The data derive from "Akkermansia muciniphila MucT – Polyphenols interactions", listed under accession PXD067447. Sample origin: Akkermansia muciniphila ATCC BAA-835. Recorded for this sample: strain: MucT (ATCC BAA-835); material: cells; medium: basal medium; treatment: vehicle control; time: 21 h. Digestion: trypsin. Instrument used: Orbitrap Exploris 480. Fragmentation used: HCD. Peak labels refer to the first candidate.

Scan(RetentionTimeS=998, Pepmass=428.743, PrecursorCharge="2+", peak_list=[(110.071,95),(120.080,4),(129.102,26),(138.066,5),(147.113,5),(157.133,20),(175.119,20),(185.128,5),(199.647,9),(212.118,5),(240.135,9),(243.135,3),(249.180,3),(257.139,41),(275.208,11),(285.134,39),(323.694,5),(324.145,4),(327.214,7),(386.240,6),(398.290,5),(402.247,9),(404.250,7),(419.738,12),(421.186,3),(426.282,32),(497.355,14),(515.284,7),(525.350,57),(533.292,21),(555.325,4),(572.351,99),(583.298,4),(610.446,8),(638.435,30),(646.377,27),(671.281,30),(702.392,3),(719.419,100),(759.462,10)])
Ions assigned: y1 +R 175.12, y4 +GAV 402.25, y6 +GL 572.35, y7 +F 719.42, b2 +HF 285.13, b6 583.30, y6-17 555.33, y7-17 702.39, b3-18 324.15, a2 257.14, parent-18^2 419.74, immonium H 110.07, immonium F 120.08
Putative peptide: HFGLGAVR, 99%
Mods: none
Calculated mass: 855.4715 Da
Protein: DUF374 domain-containing protein (Amuc_1640, B2UM16)
Position in protein: 99-106
Species: Akkermansia muciniphila
Precursor neutral mass: 855.471 Da
Order taken from the database: G3-L4, G5-A6
Likely also present: ARVVVLLEEKK/3 at m/z 428.61, with y1 147.11, y2 275.21, b3 327.21, y3 404.25, b4 426.28, b5 525.35, y4 533.29, b6 638.44, y5 646.38, y6 759.46